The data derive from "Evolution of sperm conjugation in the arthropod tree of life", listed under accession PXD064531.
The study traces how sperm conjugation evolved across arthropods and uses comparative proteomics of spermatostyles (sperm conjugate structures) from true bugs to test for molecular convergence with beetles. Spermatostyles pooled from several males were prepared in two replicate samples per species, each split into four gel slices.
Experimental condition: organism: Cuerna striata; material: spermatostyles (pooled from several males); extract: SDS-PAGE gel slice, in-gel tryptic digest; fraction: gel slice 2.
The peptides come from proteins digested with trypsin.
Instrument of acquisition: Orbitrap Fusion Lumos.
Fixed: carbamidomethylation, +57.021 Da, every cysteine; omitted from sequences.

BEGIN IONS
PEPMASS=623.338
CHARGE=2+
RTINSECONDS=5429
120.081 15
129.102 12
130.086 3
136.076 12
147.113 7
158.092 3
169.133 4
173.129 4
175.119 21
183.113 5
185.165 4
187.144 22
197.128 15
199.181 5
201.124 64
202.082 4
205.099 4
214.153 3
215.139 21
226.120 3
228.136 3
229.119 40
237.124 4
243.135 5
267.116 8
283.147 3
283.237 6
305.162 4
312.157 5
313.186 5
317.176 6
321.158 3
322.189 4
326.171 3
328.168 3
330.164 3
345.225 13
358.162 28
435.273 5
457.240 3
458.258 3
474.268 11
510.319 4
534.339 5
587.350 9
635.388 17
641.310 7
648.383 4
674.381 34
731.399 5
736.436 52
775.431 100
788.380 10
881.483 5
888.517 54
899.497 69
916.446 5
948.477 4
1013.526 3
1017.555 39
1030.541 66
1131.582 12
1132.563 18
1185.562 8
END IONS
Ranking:
* DLEITSIEGLR	0.99
Mods: none
Theoretical neutral mass: 1244.6612 Da
Matched intensity: 53%
Bond coverage: 8 of 10
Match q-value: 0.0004
Neutral mass: 1244.661 Da
Stretches of unproven order: D1-L2, G9-L10
Annotation: 158.092 [y1-NH3], 175.119 [y1], 187.144 [internal IT-CO], 197.128 [internal IT-H2O], 201.124 [a2], 215.139 [internal IT], 229.119 [b2], 243.135 [internal LE], 330.164 [a3], 345.225 [y3], 358.162 [b3], 457.240 [y4-NH3], 474.268 [y4], 587.350 [y5], 641.310 [b6-H2O], 674.381 [y6], 775.431 [y7], 888.517 [y8], 1017.555 [y9]